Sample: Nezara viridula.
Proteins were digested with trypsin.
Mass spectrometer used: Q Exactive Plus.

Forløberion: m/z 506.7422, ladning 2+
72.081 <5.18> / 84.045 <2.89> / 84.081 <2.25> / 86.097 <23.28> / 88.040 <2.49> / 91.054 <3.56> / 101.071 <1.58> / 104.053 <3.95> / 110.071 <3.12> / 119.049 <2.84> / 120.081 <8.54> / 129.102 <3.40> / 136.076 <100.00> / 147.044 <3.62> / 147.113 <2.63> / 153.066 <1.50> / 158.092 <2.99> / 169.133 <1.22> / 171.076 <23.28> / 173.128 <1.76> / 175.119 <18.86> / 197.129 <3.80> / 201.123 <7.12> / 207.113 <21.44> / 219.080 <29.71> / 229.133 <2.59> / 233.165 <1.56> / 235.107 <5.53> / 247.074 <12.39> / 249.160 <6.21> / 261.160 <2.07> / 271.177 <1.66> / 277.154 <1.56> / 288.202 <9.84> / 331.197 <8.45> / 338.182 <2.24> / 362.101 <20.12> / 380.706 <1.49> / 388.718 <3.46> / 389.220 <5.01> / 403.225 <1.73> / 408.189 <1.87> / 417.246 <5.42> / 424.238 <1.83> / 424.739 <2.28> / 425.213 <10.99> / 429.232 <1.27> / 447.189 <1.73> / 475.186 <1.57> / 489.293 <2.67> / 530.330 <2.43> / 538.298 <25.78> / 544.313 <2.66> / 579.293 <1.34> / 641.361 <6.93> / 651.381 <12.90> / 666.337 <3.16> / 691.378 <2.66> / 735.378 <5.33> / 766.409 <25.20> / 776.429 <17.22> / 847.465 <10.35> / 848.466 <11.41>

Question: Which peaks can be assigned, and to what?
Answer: 175.119 [y1], 338.182 [y2], 425.213 [y3], 538.298 [y4], 651.381 [y5], 766.409 [y6], 247.074 [b2], 362.101 [b3], 475.186 [b4], 158.092 [y1-NH3], 408.189 [y3-NH3], 88.040 [a1], 219.080 [a2], 447.189 [a4], 173.128 [int IS-CO], 201.123 [int IS], 429.232 [int DIIS], 86.097 [L/I immonium], 104.053 [M immonium], 136.076 [Y immonium]

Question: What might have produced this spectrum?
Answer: DMDIISYR
ID confidence: 0.99

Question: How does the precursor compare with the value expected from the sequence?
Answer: Theory gives m/z 506.7420; the error is then +0.3 ppm.

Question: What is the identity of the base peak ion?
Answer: mz=136.076; ion=Y immonium; description=the immonium ion of tyrosine